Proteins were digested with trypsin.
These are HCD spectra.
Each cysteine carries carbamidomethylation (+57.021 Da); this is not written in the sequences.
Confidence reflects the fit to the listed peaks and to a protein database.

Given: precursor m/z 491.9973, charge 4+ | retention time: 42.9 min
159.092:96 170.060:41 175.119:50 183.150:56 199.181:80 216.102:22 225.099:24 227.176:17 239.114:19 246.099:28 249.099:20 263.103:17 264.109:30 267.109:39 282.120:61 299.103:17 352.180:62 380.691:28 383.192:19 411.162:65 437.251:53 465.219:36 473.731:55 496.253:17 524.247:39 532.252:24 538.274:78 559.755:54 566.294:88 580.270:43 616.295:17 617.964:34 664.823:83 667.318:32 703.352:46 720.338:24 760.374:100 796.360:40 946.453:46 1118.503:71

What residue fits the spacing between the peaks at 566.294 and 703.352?
The gap comes to 137.058. The residue that fits is histidine (H), residue mass 137.059.

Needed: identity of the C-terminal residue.
R, arginine.

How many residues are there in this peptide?
A total of 17 residues.

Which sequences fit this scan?
ILGSHEPIGDWGHEYVR
Estimated confidence: almost certain, 99%

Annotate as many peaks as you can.
159.092 immonium W
175.119 y(1)
199.181 a(2)
225.099 int. SH
227.176 b(2)
239.114 int. HE-CO
249.099 int. HE-H2O
264.109 int. GSH-H2O
267.109 int. HE
282.120 int. GSH
352.180 y(5)++
380.691 y(6)++
383.192 int. PIGD
411.162 int. GSHE
437.251 y(3)
465.219 y(7)-NH3++
473.731 y(7)++
532.252 y(13)+++
559.755 y(9)++
566.294 y(4)
580.270 y(15)+++
616.295 y(10)++
617.964 y(16)+++
664.823 y(11)++
703.352 y(5)
720.338 y(12)-H2O++
760.374 y(6)
946.453 y(7)
1118.503 y(9)

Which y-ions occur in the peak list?
y1, y3, y4, y5, y6, y7, y9, y10, y11, y13, y15 and y16.

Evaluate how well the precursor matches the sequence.
From the calculated m/z, 491.9958, an error of +3.1 ppm follows.

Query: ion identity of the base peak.
Ion: y(6). m/z: 760.374. Corresponds to the last 6 residues (GHEYVR), charge 1+.

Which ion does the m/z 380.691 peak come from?
The peak at m/z 380.691 is the ion y(6)++, which here means the last 6 residues (GHEYVR), charge 2+.